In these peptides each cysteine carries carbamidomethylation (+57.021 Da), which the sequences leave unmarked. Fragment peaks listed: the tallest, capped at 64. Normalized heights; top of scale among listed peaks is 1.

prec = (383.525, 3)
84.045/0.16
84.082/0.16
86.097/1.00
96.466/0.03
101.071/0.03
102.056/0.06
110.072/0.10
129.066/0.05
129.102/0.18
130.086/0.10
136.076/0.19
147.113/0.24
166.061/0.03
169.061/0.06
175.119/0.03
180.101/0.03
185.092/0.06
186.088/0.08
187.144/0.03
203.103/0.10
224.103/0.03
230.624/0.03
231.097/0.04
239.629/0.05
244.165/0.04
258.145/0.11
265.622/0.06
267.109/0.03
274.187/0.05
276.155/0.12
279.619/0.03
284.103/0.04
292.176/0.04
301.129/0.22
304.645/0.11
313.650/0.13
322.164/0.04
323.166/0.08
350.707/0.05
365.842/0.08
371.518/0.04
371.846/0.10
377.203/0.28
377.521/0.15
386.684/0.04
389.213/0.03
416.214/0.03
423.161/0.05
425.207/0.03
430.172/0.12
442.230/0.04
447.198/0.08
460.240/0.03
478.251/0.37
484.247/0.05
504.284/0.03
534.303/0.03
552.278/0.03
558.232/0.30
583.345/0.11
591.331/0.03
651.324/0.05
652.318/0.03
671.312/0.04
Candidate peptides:
- YHEQLTTEK	near certain, 99%
PTMs: none
Matched intensity: 71%
From protein: Clathrin heavy chain (WBGene00272192, A0A2A6BAN3)
Position in protein: 689-697
Organism: Pristionchus pacificus
Peak assignments:
- 84.045: immonium E-H2O
- 84.082: immonium K-NH3
- 86.097: immonium L/I
- 101.071: immonium Q
- 102.056: immonium E
- 110.072: immonium H
- 129.102: y1-H2O
- 130.086: y1-NH3
- 136.076: immonium Y
- 147.113: y1
- 180.101: y3-H2O++
- 185.092: internal TT-H2O
- 203.103: internal TT
- 230.624: y4-H2O++
- 231.097: internal TE
- 239.629: y4++
- 258.145: y2-H2O
- 267.109: internal HE
- 276.155: y2
- 279.619: b4++
- 301.129: b2
- 377.203: y3
- 377.521: precursor-H2O+++
- 386.684: b6++
- 430.172: b3
- 460.240: y4-H2O
- 478.251: y4
- 484.247: y8-H2O++
- 558.232: b4
- 591.331: y5
- 671.312: b5

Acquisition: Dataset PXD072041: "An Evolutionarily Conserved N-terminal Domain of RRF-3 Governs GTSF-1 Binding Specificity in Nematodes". The study's record names Caenorhabditis briggsae and Pristionchus pacificus. Conditions of this sample: material: whole animals (gravid adults); genotype: wild type; treatment: IgG control (rabbit IgG); time: adult; extract: immunoprecipitation. Digestion: trypsin. MS instrument: Q Exactive Plus | fragmentation: HCD.